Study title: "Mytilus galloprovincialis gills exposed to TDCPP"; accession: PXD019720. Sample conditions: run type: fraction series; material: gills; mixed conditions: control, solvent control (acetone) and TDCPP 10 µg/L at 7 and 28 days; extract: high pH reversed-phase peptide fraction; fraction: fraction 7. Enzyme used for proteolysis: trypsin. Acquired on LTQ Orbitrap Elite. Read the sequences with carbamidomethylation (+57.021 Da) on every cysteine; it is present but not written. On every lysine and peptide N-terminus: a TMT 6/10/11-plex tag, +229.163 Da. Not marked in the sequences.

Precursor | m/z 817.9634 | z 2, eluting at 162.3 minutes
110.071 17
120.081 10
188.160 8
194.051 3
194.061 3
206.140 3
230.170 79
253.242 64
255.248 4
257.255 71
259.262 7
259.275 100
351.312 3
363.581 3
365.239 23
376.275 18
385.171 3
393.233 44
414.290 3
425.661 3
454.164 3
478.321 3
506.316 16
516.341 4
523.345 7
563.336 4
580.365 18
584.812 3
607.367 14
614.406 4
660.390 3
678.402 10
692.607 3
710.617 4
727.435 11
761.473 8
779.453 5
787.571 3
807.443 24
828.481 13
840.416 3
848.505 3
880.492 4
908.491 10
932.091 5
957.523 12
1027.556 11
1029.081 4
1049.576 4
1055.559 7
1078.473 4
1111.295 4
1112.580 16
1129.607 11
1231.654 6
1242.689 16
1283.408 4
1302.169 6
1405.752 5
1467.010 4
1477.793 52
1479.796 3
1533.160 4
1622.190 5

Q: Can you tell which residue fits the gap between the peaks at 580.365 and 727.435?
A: The peaks are 147.070 apart, matching phenylalanine (F) with residue mass 147.068.

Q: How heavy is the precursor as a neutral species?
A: It is 1633.912 Da, since (m/z − 1.00728) × 2 gives that value.

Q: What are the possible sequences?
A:
1. YLTAETFGFK [99%]

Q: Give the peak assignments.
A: immonium F (120.08), whole tag (230.17), a1 (365.24), y1 (376.28), b1 (393.23), a2 (478.32), b2 (506.32), y2 (523.35), y3-NH3 (563.34), y3 (580.37), b3 (607.37), b4-H2O (660.39), b4 (678.40), y4 (727.44), a5 (779.45), b5 (807.44), y5 (828.48), a6 (880.49), b6 (908.49), y6 (957.52), b7 (1055.56), b8 (1112.58), y8 (1129.61), y9 (1242.69)

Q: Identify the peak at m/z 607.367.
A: At m/z 607.367 the ion is b3, which denotes the first 3 residues (YLT), charge 1+.

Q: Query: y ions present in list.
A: y1, y2, y3, y4, y5, y6, y8 and y9.

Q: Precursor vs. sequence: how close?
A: The calculated m/z comes out at 817.9633, for an error of +0.1 ppm.